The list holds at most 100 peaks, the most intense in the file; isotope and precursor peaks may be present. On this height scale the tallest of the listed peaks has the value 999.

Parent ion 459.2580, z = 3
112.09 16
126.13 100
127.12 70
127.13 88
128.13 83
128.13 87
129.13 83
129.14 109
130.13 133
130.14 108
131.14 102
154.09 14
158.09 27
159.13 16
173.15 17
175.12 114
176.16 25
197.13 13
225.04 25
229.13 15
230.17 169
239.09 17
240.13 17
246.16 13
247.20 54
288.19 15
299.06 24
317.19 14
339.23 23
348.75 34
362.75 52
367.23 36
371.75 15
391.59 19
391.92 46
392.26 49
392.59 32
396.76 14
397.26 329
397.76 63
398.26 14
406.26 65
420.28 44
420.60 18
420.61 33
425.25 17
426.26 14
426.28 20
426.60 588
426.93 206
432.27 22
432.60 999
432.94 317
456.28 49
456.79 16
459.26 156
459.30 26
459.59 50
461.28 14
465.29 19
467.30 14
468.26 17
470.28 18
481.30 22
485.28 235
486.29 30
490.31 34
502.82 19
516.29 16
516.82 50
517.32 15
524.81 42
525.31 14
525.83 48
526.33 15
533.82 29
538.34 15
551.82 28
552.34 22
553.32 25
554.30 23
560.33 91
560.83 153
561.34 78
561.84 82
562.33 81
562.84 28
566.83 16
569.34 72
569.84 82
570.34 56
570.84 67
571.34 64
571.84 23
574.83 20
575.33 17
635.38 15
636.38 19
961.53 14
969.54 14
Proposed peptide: [TMT6plex]-HK[TMT6plex]S[Phospho]PAAAR
Probability correct: 0.99
Not ruled out: nothing close
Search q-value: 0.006 | Source protein: Oxysterol-binding protein-related protein 10 (Osbpl10, S4R1M9) | Taxon: Mus musculus | Precursor neutral mass: 1374.752 Da | Residues the ladder does not order: P4-A5
Explained peaks: 112.09 (immonium R-NH3); 126.13 (reporter ion); 127.12 (reporter ion); 127.13 (reporter ion); 128.13 (reporter ion); 128.13 (reporter ion); 129.13 (reporter ion); 129.14 (reporter ion); 130.13 (reporter ion); 130.14 (reporter ion); 131.14 (reporter ion); 158.09 (y1-NH3); 175.12 (y1); 229.13 (y2-NH3); 230.17 (intact tag); 240.13 (int PAA); 246.16 (y2); 317.19 (y3); 339.23 (a1); 362.75 (b2²⁺); 367.23 (b1); 397.26 (b3-H3PO4²⁺); 397.76 (b3-H3PO4²⁺ M+1); 398.26 (b3-H3PO4²⁺ M+2); 426.60 (prec-H3PO4³⁺); 426.93 (prec-H3PO4³⁺ M+1); 456.28 (y7-H3PO4²⁺); 456.79 (y7-H3PO4²⁺ M+1); 459.26 (prec³⁺); 459.59 (prec³⁺ M+1); 468.26 (y5-NH3); 481.30 (b5-H3PO4²⁺); 485.28 (y5); 486.29 (y5 M+1); 516.82 (b6-H3PO4²⁺); 517.32 (b6-H3PO4²⁺ M+1); 552.34 (b7-H3PO4²⁺); 554.30 (y6-H3PO4)

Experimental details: The sample was sourced from Mus musculus. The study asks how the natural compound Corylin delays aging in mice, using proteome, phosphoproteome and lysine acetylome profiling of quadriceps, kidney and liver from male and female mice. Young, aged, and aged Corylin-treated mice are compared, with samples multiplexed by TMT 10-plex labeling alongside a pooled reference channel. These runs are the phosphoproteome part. The sample: strain: C57BL/6J; material: quadriceps muscle; extract: TiO2 phosphopeptide enrichment (acetyl-lysine flow-through); sex: female; mixed groups: young, aged, aged + Corylin, pooled reference. Digest: trypsin. Measured on Orbitrap Fusion Lumos.